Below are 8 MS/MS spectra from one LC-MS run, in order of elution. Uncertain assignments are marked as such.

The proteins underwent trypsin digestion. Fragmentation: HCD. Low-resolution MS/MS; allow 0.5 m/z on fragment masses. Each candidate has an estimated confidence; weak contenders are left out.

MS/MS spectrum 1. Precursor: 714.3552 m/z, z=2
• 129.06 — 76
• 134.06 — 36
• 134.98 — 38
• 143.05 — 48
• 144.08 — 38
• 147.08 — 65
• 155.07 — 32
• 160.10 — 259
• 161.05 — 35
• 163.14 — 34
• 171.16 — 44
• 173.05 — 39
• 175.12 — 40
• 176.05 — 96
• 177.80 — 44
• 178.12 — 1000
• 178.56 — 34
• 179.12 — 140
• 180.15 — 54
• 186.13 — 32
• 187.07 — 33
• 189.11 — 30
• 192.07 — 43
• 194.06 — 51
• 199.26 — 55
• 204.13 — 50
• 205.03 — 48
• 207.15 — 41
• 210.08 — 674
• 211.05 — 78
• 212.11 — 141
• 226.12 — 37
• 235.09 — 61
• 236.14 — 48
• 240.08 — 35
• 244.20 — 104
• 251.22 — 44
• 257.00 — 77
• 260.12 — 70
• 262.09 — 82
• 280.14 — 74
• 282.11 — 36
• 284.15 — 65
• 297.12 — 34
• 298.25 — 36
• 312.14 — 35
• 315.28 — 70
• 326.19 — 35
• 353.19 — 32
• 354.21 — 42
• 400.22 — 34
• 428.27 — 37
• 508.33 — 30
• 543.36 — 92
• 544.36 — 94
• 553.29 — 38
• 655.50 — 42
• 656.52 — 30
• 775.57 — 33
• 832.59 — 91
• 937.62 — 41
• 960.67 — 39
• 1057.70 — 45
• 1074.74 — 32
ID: QGAGGPGAGGFGAQAPK (prob. 0.90)
Peak annotations: 147.08 (y1), 186.13 (b2), 226.12 (y2-H2O), 240.08 (b3-NH3), 244.20 (y2), 298.25 (y3-NH3), 315.28 (y3), 353.19 (b5-H2O), 354.21 (b5-NH3), 508.33 (b7-NH3), 553.29 (y6-H2O), 775.57 (y8), 832.59 (y9), 1057.70 (y12)

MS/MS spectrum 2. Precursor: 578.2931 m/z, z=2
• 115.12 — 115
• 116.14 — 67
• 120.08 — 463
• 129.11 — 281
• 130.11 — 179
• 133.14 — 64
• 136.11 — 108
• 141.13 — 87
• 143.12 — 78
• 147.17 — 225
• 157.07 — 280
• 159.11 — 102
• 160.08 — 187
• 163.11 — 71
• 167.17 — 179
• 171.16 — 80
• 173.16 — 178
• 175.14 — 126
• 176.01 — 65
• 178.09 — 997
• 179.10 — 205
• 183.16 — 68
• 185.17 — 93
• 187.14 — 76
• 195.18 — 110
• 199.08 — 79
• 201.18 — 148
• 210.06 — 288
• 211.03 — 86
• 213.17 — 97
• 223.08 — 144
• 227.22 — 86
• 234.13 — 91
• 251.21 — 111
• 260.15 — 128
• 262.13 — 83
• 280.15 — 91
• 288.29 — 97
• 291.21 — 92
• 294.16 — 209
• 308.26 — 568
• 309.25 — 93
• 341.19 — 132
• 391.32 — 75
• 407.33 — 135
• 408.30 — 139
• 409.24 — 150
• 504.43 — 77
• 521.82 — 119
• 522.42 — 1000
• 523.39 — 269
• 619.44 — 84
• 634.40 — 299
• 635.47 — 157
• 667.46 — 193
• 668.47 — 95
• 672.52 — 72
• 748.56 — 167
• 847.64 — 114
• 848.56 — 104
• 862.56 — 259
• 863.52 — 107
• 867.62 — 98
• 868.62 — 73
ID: LH(cam)VDPENFK (prob. 0.60); or (cam)-LHVDPENFK (prob. 0.15); or something unlisted (prob. 0.25)
Positional isomers that this scan does not fully resolve.
Peak annotations, assuming the first: 120.08 (F immonium), 147.17 (y1), 294.16 (y2), 308.26 (b2), 391.32 (y3-NH3), 407.33 (b3), 408.30 (y3), 504.43 (b4-H2O), 521.82 (y8^2+), 522.42 (b4), 523.39 (b4 M+1), 619.44 (b5), 634.40 (y5), 635.47 (y5 M+1), 748.56 (b6), 862.56 (b7), 863.52 (b7 M+1)

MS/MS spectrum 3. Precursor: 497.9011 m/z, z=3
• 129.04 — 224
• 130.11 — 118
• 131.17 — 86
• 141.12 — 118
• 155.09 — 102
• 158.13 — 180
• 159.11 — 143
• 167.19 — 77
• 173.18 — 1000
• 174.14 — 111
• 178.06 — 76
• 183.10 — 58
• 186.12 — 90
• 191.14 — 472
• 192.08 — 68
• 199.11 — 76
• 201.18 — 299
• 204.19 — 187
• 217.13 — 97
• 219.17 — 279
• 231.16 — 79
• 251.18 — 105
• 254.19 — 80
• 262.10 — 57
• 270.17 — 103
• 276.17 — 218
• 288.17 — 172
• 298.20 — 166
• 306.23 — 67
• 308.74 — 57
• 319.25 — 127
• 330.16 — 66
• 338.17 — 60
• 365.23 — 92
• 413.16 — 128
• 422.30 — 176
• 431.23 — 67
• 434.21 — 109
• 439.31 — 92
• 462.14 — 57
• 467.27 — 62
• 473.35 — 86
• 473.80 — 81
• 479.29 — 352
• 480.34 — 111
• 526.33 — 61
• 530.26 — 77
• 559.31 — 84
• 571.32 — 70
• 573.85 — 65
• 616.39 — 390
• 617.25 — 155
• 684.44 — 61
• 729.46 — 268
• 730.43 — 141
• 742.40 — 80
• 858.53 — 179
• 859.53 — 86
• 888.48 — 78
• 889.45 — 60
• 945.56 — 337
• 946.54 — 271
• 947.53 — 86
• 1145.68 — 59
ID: GAFASLSELHC(cam)DK(cam) (prob. 0.35); or GAFASLSELH(cam)C(cam)DK (prob. 0.25); or GAFASLSELHC(cam)D(cam)K (prob. 0.15); or something unlisted (prob. 0.25)
Positional isomers that this scan does not fully resolve.
Peak annotations, assuming the first: 129.04 (b2), 186.12 (y1-H2O), 204.19 (y1), 276.17 (b3), 319.25 (y2), 365.23 (y5^2+), 434.21 (b5), 473.35 (y7^2+), 479.29 (y3), 480.34 (y3 M+1), 616.39 (y4), 617.25 (y4 M+1), 729.46 (y5), 730.43 (y5 M+1), 858.53 (y6 or b9-H2O), 945.56 (y7), 1145.68 (y9)

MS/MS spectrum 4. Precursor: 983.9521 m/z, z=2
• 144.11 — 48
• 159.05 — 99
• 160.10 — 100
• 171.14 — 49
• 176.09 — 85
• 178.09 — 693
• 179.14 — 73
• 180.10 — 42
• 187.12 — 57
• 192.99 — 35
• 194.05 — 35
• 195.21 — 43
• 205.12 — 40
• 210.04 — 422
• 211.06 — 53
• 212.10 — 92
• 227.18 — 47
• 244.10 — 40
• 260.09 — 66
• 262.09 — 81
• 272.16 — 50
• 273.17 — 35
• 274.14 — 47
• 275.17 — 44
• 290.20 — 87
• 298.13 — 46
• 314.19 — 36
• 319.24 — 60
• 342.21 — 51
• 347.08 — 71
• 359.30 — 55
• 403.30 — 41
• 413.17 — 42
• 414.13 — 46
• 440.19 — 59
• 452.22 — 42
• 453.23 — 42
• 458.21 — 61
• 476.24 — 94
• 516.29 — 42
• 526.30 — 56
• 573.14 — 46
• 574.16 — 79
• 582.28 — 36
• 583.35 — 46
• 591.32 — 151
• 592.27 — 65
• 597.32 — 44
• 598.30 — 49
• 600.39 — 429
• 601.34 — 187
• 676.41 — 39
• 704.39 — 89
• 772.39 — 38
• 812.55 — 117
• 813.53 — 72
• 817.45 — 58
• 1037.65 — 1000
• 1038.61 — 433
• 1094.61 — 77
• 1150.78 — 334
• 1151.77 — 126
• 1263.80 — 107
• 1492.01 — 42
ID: C(cam)EE(cam)DLLLPQPDC(cam)PAPR (prob. 0.40); or C(cam)E(cam)EDLLLPQPDC(cam)PAPR (prob. 0.20); or (cam)-C(cam)EEDLLLPQPDC(cam)PAPR (prob. 0.15); or something unlisted (prob. 0.25)
Positional isomers that this scan does not fully resolve.
Peak annotations, assuming the first: 262.09 (a2), 290.20 (b2), 458.21 (b3-H2O), 476.24 (b3), 583.35 (y5-NH3), 591.32 (b4), 592.27 (b4 M+1), 600.39 (y5), 601.34 (y5 M+1), 676.41 (a5), 704.39 (b5), 812.55 (y7), 813.53 (y7 M+1), 817.45 (b6), 1037.65 (y9), 1038.61 (y9 M+1), 1150.78 (y10), 1151.77 (y10 M+1), 1263.80 (y11), 1492.01 (y13)

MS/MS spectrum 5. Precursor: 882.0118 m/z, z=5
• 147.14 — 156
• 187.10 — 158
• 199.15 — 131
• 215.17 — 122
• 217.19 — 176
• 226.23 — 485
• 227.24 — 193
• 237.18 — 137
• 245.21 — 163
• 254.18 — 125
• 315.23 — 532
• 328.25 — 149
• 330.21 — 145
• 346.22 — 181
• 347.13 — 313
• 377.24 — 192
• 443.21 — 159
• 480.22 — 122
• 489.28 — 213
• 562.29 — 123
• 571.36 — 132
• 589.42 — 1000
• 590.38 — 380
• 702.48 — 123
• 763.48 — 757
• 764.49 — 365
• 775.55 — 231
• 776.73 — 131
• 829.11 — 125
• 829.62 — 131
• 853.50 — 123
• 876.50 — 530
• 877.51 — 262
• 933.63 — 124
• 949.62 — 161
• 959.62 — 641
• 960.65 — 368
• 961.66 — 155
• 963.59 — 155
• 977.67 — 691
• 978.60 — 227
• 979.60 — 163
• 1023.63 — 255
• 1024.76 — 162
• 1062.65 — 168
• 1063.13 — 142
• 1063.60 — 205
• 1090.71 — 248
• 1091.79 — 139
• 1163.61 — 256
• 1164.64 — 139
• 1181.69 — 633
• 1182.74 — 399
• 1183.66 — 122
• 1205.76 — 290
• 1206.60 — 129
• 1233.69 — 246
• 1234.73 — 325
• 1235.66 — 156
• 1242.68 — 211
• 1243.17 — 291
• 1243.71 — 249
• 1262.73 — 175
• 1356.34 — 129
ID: RPC(cam)FSDLTLDETYVPKPFDGESFTFH(cam)ADIC(cam)TLPDTEK (prob. 0.30); or something unlisted (prob. 0.70)
Peak annotations: 147.14 (y1), 226.23 (a2), 254.18 (b2), 377.24 (y3), 489.28 (b8^2+), 589.42 (y5), 590.38 (y5 M+1), 702.48 (y6), 763.48 (b6), 764.49 (b6 M+1), 829.11 (y21^3+), 876.50 (b7), 877.51 (b7 M+1), 949.62 (a8), 959.62 (b8-H2O), 960.65 (b8-H2O M+1), 963.59 (y8), 977.67 (b8), 978.60 (b8 M+1), 1063.13 (y18^2+), 1090.71 (b9), 1091.79 (b9 M+1), 1205.76 (b10), 1206.60 (b10 M+1), 1233.69 (y21-H2O^2+), 1234.73 (b21^2+), 1242.68 (y21^2+), 1262.73 (y11)

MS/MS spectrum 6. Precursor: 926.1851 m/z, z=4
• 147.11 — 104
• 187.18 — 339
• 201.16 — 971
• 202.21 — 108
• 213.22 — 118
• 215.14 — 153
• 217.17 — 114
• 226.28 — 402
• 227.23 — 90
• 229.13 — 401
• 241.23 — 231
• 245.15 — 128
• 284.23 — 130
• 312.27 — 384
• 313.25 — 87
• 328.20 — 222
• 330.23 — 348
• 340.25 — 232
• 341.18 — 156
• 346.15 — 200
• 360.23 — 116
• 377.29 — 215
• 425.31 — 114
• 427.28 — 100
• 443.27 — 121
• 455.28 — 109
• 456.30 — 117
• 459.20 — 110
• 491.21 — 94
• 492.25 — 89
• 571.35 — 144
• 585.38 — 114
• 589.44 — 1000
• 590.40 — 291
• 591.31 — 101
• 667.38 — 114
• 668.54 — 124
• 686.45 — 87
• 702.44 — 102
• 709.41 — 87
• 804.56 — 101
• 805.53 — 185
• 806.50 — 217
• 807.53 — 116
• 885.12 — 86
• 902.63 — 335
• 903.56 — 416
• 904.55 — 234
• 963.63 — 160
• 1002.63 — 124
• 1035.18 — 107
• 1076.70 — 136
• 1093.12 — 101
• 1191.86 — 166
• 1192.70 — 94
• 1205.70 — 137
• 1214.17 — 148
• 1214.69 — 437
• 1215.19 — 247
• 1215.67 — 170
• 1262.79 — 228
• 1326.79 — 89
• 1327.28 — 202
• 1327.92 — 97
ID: DLTLDETYVPKPFDGESFTFHADIC(cam)TLPDTEK (prob. 0.90)
Peak annotations: 147.11 (y1), 201.16 (a2), 229.13 (b2), 312.27 (b3-H2O), 330.23 (b3), 360.23 (y3-NH3), 377.29 (y3), 425.31 (b4-H2O), 443.27 (b4), 571.35 (y5-H2O), 589.44 (y5), 590.40 (y5 M+1), 702.44 (y6), 885.12 (y23^3+), 963.63 (y8), 1076.70 (y9), 1191.86 (y10), 1192.70 (y10 M+1), 1214.17 (y21^2+), 1262.79 (y11), 1326.79 (y23^2+)

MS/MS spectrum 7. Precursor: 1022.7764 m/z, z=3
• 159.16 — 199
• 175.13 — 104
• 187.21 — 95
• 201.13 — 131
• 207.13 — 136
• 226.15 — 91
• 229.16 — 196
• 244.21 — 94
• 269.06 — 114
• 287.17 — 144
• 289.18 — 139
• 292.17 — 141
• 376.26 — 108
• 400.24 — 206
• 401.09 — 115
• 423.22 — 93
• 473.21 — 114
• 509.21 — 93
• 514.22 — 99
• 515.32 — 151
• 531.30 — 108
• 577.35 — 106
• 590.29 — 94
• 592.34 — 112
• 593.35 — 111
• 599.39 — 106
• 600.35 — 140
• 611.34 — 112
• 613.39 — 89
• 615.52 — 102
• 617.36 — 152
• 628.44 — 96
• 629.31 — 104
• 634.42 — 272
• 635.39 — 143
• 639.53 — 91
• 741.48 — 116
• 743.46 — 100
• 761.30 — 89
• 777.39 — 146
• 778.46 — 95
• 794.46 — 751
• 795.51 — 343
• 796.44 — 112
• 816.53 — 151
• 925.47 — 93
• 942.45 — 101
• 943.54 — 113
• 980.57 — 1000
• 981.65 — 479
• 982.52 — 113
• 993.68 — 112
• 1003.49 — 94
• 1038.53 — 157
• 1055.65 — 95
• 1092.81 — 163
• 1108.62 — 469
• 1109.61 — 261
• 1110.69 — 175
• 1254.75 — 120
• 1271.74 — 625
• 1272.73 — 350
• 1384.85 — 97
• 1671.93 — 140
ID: SFNNGDC(cam)FILDLGNDIYQWC(cam)GSNSNR (prob. 0.99)
Peak annotations: 159.16 (W immonium), 175.13 (y1 or b3^2+), 289.18 (y2 or y5^2+), 376.26 (y3), 577.35 (y5), 617.36 (b6-H2O or y6-NH3), 634.42 (y6), 777.39 (b7-H2O or y7-NH3), 794.46 (y7), 925.47 (b8-NH3), 942.45 (b8), 980.57 (y8), 981.65 (y8 M+1), 1038.53 (b9-NH3), 1055.65 (b9), 1108.62 (y9), 1109.61 (y9 M+1), 1271.74 (y10), 1272.73 (y10 M+1), 1384.85 (y11)

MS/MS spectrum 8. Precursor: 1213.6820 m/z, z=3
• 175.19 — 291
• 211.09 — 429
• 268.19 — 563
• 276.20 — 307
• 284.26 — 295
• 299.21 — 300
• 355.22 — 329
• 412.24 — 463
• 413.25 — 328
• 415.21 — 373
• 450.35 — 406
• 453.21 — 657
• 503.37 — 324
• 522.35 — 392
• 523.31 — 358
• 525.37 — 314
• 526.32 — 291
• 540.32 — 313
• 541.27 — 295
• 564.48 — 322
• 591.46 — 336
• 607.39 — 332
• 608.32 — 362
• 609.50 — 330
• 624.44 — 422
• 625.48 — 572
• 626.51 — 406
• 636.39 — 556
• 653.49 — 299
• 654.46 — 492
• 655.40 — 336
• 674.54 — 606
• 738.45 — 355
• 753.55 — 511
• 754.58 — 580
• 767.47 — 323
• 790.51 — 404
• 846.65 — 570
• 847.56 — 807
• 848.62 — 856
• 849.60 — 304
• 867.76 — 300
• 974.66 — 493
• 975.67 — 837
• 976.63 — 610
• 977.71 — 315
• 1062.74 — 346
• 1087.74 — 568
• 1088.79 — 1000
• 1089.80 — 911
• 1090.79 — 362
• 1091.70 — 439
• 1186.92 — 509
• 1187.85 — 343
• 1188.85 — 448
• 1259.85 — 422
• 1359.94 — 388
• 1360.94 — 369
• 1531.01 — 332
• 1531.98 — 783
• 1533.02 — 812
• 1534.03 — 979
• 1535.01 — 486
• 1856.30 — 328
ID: LGLQLVELPPEESLPLGPLLGDTAVIQGDTALITR (prob. 0.90)
Peak annotations: 175.19 (y1), 276.20 (y2), 284.26 (b3), 412.24 (b4), 525.37 (b5), 624.44 (b6), 674.54 (y6), 753.55 (b7), 846.65 (y8), 848.62 (b8-H2O), 849.60 (b8-H2O M+1), 974.66 (y9), 1087.74 (y10), 1186.92 (y11), 1187.85 (y11 M+1), 1531.01 (y15), 1534.03 (b30^2+)